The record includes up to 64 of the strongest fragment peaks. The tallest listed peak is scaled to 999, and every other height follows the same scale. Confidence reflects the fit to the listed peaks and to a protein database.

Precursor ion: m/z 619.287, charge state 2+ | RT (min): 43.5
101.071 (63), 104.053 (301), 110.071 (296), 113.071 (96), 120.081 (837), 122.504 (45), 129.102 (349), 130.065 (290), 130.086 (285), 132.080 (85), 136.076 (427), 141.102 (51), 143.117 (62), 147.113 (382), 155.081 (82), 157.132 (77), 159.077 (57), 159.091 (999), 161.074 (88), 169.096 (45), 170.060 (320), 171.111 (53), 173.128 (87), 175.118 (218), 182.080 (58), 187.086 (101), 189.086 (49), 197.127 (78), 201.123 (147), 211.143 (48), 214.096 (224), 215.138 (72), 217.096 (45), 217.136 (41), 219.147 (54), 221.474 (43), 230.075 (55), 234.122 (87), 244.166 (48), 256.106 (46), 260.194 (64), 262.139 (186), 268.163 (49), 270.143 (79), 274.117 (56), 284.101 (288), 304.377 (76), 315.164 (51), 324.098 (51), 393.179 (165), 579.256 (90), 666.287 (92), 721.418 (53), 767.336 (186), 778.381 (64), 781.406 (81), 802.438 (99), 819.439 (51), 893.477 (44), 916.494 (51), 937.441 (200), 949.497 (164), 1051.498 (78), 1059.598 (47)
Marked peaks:
147.113 → y(1)
262.139 → y(2)
393.179 → y(3)
579.256 → y(4)
666.287 → y(5)
767.336 → y(6)
937.441 → y(8)
129.102 → y(1)-H2O
130.086 → y(1)-NH3
284.101 → b(2)-NH3
104.053 → imm. M
159.091 → imm. W
Peptide: WNGLTSWMDK
Confidence: almost certain, 99%
Alternative assignments: nothing close
Molecular formula: C56H80N14O16S
Matched intensity: 38%
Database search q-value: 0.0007
Precursor neutral mass: 1236.559 Da

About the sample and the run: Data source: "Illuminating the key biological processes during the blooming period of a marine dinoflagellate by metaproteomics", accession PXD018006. Species: Prorocentrum donghaiense. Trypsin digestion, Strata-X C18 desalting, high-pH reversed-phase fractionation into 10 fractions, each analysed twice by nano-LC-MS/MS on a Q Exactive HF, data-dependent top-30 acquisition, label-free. The sample: material: cells (field phytoplankton); setting: coastal sea, dinoflagellate bloom area; extract: tryptic peptides, high-pH reversed-phase fraction. enzyme=trypsin. Instrument and fragmentation method: Q Exactive HF, HCD.